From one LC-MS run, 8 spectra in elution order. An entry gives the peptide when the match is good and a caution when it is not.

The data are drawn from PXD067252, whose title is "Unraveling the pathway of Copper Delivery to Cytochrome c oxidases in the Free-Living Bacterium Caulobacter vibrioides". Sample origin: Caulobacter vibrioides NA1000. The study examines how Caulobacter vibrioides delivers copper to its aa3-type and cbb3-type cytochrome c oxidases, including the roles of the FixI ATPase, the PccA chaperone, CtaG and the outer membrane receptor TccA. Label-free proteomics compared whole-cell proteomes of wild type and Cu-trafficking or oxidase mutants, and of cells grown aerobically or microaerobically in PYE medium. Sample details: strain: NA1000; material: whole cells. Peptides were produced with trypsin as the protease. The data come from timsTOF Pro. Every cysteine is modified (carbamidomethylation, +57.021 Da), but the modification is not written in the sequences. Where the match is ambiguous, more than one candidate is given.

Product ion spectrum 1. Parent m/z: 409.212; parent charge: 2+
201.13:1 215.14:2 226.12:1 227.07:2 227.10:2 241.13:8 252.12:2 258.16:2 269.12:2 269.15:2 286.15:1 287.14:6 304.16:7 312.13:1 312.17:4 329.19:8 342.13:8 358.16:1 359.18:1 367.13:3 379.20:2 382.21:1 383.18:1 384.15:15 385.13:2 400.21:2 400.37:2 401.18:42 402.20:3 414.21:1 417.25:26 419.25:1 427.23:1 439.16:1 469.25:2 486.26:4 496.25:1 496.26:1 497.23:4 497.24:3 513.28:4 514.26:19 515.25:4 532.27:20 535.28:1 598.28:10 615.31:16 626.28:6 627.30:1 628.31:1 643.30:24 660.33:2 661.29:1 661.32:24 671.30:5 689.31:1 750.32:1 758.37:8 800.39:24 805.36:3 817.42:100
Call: ISMS(-18.01)LER
Probability: 0.80
Other candidates: none
Fragment matches:
| m/z | ion |
|---|---|
| 201.13 | b2 |
| 286.15 | y2-H2O |
| 287.14 | y2-NH3 |
| 304.16 | y2 |
| 383.18 | b4-H2O |
| 400.21 | prec-H2O^2 |
| 401.18 | b4 |
| 417.25 | y3 |
| 469.25 | y4-NH3 |
| 486.26 | y4 |
| 496.26 | b5-H2O |
| 514.26 | b5 |
| 643.30 | b6 |
| 817.42 | prec |

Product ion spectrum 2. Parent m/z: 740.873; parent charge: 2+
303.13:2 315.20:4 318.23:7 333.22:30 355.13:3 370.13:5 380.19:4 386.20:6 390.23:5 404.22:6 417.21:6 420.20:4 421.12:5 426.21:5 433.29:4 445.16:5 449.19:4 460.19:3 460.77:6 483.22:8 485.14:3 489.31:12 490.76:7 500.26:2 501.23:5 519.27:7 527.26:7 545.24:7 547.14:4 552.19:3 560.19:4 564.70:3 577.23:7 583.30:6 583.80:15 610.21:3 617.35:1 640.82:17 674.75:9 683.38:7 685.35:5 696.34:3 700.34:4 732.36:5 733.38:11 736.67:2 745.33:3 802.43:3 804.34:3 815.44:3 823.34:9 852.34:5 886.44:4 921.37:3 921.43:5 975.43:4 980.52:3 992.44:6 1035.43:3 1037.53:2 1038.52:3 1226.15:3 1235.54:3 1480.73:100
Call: LSN(+0.98)GAGPEAGHGVSVK
Probability: 0.95
Other candidates: none
Fragment matches:
| m/z | ion |
|---|---|
| 315.20 | y3-H2O |
| 333.22 | y3 |
| 483.22 | b6-H2O |
| 490.76 | y10^2 |
| 501.23 | b6 |
| 519.27 | y11^2 |
| 583.30 | y13^2 |
| 640.82 | y14^2 |
| 683.38 | y7 |
| 732.36 | prec-NH3^2 |
| 975.43 | b11-NH3 |
| 980.52 | y10 |
| 992.44 | b11 |
| 1037.53 | y11 |
| 1038.52 | y11 isotope |
| 1235.54 | b14 |
| 1480.73 | prec |

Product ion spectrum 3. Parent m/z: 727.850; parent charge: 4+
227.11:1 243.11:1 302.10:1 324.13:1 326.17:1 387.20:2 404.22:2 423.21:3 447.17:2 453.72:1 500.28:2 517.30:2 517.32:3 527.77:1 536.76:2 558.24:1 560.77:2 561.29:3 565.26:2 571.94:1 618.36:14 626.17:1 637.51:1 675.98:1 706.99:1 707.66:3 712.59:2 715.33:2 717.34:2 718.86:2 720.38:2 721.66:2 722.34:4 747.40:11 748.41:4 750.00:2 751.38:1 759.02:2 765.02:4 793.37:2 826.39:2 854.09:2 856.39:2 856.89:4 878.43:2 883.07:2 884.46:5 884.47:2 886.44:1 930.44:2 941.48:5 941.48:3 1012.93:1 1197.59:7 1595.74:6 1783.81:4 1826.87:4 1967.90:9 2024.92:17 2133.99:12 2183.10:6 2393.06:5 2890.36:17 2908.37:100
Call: SMNNVGRPTRPEAAN(+0.98)DAANGHETLTGAR
Probability: 0.30
Other candidates: none
Fragment matches:
| m/z | ion |
|---|---|
| 243.11 | int. ANG |
| 302.10 | int. AN(+0.98)D |
| 324.13 | int. GHE |
| 387.20 | y4-NH3 |
| 404.22 | y4 |
| 447.17 | b4 |
| 500.28 | y5-NH3 |
| 517.32 | y5 |
| 618.36 | y6 |
| 717.34 | y21^3 |
| 747.40 | y7 |
| 856.39 | b16^2 |
| 856.89 | b16^2 isotope |
| 884.46 | y8 |
| 941.48 | y9 |
| 1197.59 | y12 |
| 1967.90 | b19 |
| 2024.92 | b20 |
| 2908.37 | prec |

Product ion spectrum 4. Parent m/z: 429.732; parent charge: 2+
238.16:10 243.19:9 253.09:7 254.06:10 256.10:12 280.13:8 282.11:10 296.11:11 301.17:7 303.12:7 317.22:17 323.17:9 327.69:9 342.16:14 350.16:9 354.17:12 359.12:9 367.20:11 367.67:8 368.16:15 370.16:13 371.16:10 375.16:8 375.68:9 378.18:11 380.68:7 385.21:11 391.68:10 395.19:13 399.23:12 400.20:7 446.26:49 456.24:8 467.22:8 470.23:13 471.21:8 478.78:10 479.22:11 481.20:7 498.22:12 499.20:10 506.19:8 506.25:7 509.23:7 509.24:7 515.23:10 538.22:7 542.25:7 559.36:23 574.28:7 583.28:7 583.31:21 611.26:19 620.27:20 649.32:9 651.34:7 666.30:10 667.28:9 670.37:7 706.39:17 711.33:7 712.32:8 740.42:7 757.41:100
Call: not identified

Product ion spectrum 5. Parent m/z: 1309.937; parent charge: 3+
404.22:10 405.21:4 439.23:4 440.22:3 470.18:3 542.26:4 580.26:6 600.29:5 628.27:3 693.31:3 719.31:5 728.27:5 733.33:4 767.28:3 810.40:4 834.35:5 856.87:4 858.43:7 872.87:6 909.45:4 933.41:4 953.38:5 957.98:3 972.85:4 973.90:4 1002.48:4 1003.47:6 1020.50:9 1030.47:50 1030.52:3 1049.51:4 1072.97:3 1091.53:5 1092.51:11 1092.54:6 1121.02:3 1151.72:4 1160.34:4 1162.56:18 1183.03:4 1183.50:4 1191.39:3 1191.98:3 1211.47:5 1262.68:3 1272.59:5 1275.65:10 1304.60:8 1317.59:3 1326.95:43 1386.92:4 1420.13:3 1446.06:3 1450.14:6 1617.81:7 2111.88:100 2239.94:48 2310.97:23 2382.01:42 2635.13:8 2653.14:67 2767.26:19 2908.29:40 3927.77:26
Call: EVIDLEGTYAAIN(+0.98)GVAAQPAAEDDEGPAEPVDDEAGEAK
Probability: 0.80
Other candidates: none
Fragment matches:
| m/z | ion |
|---|---|
| 404.22 | y4 |
| 439.23 | b4-H2O |
| 580.26 | y11^2 |
| 719.31 | y7 |
| 834.35 | y8 |
| 933.41 | y9 |
| 1002.48 | b9-H2O |
| 1020.50 | b9 |
| 1030.47 | y10 |
| 1091.53 | b10 |
| 1092.54 | b10 isotope |
| 1162.56 | b11 |
| 1275.65 | b12 |
| 1617.81 | b16 |
| 2111.88 | y21 |
| 2239.94 | y22 |
| 2310.97 | y23 |
| 2382.01 | y24 |
| 2635.13 | y27-H2O |
| 2653.14 | y27 |
| 2908.29 | y30 |
| 3927.77 | prec |

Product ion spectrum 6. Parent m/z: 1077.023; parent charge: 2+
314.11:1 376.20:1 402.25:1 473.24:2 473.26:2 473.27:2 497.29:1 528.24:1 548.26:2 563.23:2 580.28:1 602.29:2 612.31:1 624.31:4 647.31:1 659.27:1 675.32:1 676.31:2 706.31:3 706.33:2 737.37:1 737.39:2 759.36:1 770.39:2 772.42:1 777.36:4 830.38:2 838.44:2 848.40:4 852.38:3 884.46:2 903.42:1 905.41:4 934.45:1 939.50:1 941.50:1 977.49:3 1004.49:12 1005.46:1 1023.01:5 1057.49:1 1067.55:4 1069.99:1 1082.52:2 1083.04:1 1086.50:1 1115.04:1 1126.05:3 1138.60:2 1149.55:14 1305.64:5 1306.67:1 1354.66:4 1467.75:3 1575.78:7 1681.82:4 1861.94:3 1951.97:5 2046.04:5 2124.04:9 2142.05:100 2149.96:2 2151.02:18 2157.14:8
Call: AMLDFQAAGVPTVDYGN(+0.98)NIR
Probability: 0.80
Other candidates: none
Fragment matches:
| m/z | ion |
|---|---|
| 402.25 | y3 |
| 706.33 | b6 |
| 737.37 | y6 |
| 759.36 | b7-H2O |
| 777.36 | b7 |
| 830.38 | b8-H2O |
| 848.40 | b8 |
| 852.38 | y7 |
| 905.41 | b9 |
| 1004.49 | b10 |
| 1149.55 | y10 |
| 1305.64 | y12 |
| 1575.78 | y15 |

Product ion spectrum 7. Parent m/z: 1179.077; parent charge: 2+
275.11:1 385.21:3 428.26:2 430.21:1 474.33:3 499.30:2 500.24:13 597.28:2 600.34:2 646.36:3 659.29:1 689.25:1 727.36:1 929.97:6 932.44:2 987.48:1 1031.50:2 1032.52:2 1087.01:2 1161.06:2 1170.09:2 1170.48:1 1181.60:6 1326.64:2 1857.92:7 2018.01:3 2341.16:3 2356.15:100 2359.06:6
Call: LAAEDPSFTVSTDFESGQ(+0.98)TILK
Probability: 0.80
Other candidates: none
Fragment matches:
| m/z | ion |
|---|---|
| 385.21 | b4 |
| 474.33 | y4 |
| 500.24 | b5 |
| 597.28 | b6 |
| 932.44 | b9 |
| 1031.50 | b10 |
| 1087.01 | y20^2 |
| 1170.09 | prec-H2O^2 |
| 1326.64 | y12 |
| 1857.92 | y17 |

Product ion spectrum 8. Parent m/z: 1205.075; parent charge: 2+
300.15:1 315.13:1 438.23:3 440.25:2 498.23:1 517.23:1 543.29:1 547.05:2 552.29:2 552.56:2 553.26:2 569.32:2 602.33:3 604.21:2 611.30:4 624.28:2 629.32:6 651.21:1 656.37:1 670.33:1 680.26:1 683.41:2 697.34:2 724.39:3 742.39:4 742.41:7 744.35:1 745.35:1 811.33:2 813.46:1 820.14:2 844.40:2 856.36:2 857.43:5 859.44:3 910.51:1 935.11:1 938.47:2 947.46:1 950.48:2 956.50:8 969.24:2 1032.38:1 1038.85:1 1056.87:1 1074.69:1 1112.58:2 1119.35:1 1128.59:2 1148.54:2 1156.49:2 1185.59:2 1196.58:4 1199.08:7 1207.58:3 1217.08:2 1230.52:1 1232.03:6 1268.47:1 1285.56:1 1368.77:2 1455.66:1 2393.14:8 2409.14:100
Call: none found